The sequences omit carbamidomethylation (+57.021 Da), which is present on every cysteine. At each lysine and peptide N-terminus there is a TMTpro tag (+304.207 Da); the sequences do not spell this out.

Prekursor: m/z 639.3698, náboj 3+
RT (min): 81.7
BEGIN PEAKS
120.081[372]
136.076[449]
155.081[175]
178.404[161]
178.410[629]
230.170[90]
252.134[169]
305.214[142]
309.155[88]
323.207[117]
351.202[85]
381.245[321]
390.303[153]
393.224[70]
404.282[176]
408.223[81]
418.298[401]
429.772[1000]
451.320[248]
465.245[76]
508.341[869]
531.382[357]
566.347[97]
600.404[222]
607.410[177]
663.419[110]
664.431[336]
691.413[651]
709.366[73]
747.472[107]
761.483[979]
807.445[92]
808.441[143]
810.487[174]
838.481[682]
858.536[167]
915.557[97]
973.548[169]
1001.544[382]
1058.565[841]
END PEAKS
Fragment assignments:
m/z 120.081: imm(F)
m/z 136.076: imm(Y)
m/z 155.081: int(GP)
m/z 252.134: int(GPP)
m/z 305.214: cleaved tag
m/z 309.155: int(GPPG)
m/z 351.202: int(PPGV)
m/z 381.245: y5^2
m/z 390.303: a1
m/z 408.223: int(PPGVG)
m/z 418.298: b1
m/z 429.772: y6^2
m/z 451.320: y1
m/z 508.341: y2
m/z 531.382: b2
m/z 607.410: y3
m/z 663.419: a3
m/z 664.431: y4
m/z 691.413: b3
m/z 761.483: y5
m/z 810.487: a4
m/z 838.481: b4
m/z 858.536: y6
m/z 915.557: y7
m/z 973.548: a5
m/z 1001.544: b5
m/z 1058.565: b6
Ranking:
1) ILCFYGPPGVGK: 99%
Elemental formula: C78[13C]14H144N16[15N]4O21S
Calculated mass: 1915.0887 Da
Share of listed intensity explained: 82%
Residues whose order the peaks leave open: none

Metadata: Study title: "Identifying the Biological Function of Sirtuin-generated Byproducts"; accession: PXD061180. Origin (species): Homo sapiens. Experimental condition: strain: HCT116; material: cell lysate; extract: soluble fraction after 48-58 °C heat gradient; multiplexed treatments: water control, O-acetyl-ADP-ribose, ADP-ribose, nicotinamide, NAD, AMP (1 mM each). Peptides were produced with trypsin as the protease. Recorded with HCD fragmentation (instrument: Orbitrap Fusion Lumos).